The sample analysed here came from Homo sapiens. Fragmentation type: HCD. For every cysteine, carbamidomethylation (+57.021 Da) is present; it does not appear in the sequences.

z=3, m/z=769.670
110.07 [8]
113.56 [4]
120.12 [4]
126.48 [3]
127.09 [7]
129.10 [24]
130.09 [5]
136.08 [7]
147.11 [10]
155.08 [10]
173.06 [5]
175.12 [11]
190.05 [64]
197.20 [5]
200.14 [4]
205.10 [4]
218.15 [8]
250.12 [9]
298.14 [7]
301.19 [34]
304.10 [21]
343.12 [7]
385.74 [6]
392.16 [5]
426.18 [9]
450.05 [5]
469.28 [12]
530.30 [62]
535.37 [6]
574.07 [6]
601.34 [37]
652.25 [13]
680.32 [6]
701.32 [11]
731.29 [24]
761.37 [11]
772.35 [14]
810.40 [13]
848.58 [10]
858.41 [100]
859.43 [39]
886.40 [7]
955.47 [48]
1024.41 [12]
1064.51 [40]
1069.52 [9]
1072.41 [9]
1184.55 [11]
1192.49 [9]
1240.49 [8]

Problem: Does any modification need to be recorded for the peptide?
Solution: Yes. The peptide carries the following: acetylation on the N-terminus and oxidation on M1.

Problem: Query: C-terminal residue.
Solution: Lysine, i.e. K.

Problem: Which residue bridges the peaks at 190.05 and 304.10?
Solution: The interval measures 114.05 and matches asparagine (N), residue mass 114.04.

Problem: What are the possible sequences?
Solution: [+42.0106]-M[+15.9949]NYNAKDEVDGGPPCAPGGTAK
Est. probability: 99%
Alternative assignments: none

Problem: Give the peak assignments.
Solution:
147.11: y1
218.15: y2
530.30: y6
601.34: y7
761.37: y8
858.41: y9
955.47: y10
1069.52: y12
1184.55: y13
190.05: b1
304.10: b2
652.25: b5
1024.41: b8
129.10: y1-H2O
130.09: y1-NH3
200.14: y2-H2O
301.19: y3-H2O
127.09: GP-CO internal
155.08: GP internal
173.06: DG internal
392.16: NYN internal
426.18: PPCA internal
136.08: Y immonium

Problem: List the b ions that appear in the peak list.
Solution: b1, b2, b5 and b8.

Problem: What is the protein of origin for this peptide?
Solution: Cell cycle control protein 50A (TMEM30A, Q9NV96), residues 3 to 24.

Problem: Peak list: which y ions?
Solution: y1, y2, y6, y7, y8, y9, y10, y12 and y13.

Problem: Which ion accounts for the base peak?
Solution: Ion: y9. m/z: 858.41. Corresponds to the last 9 residues (PCAPGGTAK), charge 1+.